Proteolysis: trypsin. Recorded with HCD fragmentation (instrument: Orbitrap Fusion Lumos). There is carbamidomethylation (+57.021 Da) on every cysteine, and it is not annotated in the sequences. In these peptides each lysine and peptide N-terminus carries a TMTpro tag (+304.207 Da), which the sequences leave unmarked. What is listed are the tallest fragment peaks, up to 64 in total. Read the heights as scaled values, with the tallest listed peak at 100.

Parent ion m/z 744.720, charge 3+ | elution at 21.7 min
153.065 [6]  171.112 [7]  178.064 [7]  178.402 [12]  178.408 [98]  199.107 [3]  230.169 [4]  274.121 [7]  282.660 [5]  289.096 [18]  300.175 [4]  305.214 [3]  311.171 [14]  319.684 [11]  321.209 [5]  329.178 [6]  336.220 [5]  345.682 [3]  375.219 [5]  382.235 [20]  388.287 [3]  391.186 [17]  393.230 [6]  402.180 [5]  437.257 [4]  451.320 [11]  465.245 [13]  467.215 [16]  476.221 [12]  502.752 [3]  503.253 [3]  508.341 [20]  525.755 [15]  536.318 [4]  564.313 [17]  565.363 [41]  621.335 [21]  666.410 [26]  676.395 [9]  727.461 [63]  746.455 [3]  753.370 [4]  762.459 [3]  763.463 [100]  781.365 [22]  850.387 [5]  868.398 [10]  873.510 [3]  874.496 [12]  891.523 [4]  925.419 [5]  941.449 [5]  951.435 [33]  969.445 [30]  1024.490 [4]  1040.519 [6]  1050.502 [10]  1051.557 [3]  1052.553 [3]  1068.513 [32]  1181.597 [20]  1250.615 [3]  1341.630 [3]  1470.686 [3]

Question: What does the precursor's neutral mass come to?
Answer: The m/z less the proton mass (1.00728), all multiplied by 3, is 2231.138 Da.

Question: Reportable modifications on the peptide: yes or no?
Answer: No, there is none to report.

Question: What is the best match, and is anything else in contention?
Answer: CVGCSTVLCQPTGGK (99%)

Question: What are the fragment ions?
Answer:
- y_1 +K, 451.320
- y_2 +G, 508.341
- y_3 +G, 565.363
- y_4 +T, 666.410
- y_5 +P, 763.463
- y_5++, 382.235
- y_6 +Q, 891.523
- y_7 +C, 1051.557
- b_1 +C, 465.245
- b_2 +V, 564.313
- b_3 +G, 621.335
- b_4 +C, 781.365
- b_5 +S, 868.398
- b_6 +T, 969.445
- b_7 +V, 1068.513
- b_8 +L, 1181.597
- b_9 +C, 1341.630
- y_6-H2O, 873.510
- y_6-NH3, 874.496
- b_5-H2O, 850.387
- b_6-H2O, 951.435
- b_7-H2O, 1050.502
- a_2, 536.318
- a_4, 753.370
- a_6, 941.449
- a_7, 1040.519
- int PT-CO, 171.112
- int PT, 199.107
- int LC, 274.121
- int CQ, 289.096
- int LCQ, 402.180
- intact tag, 305.214
- y_7 iso1, 1052.553

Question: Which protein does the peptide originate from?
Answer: Small ribosomal subunit protein eS27 (RPS27, P42677), residues 56 to 70 (other genes whose proteins hold it: 1).

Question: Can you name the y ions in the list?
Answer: y1, y2, y3, y4, y5, y6 and y7.